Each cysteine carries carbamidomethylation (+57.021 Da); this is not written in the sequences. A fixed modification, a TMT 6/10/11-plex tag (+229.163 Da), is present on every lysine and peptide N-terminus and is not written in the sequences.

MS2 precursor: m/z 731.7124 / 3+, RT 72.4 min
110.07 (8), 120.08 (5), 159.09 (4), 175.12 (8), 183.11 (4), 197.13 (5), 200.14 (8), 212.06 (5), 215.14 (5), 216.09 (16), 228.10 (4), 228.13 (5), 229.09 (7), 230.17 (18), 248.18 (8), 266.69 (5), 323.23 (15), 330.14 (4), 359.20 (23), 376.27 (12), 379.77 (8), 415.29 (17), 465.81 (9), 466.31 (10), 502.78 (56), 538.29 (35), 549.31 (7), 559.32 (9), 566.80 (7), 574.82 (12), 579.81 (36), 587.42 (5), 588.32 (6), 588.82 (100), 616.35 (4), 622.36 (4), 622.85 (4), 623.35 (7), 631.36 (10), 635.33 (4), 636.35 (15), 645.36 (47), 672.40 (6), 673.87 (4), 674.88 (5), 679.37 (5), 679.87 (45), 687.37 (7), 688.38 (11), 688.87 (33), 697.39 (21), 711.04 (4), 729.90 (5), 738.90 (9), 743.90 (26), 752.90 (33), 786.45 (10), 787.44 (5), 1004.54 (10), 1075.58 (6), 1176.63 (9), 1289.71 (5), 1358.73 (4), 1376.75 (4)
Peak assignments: {"587.42": "b1+", "1004.54": "b5+", "502.78": "b5++", "1075.58": "b6+", "538.29": "b6++", "1176.63": "b7+", "588.82": "b7++", "1289.71": "b8+", "645.36": "b8++", "1376.75": "b9+", "688.87": "b9++", "752.90": "b10++", "579.81": "b7-H2O++", "636.35": "b8-H2O++", "1358.73": "b9-H2O+", "679.87": "b9-H2O++", "743.90": "b10-H2O++", "197.13": "int TL-H2O", "200.14": "int NI-CO", "215.14": "int TL", "216.09": "int SQ", "228.13": "int NI", "229.09": "int NN", "330.14": "int TNN", "230.17": "tag ion"}
ID: KACADATLSQITNNID [likely, 75%]

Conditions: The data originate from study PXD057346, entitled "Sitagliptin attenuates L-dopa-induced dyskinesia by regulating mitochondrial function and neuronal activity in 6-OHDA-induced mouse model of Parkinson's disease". Sample: Mus musculus. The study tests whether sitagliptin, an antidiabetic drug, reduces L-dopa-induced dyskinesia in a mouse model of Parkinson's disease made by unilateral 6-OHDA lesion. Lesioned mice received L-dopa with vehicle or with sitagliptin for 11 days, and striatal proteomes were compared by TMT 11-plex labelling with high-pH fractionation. Striatal proteins digested on S-Trap with trypsin/LysC, TMT 11-plex labelled, pooled, high-pH reversed-phase fractionated into 24 fractions; nanoLC on C18 with Orbitrap Exploris 240 plus FAIMS Pro (CV -45/-60), HCD MS/MS. The sample: run type: fraction series; material: striatum; mixed conditions: vehicle + L-dopa and sitagliptin + L-dopa; fraction: fraction 09. Proteolytic enzyme: trypsin. Instrument and fragmentation method: Orbitrap Exploris 240, HCD.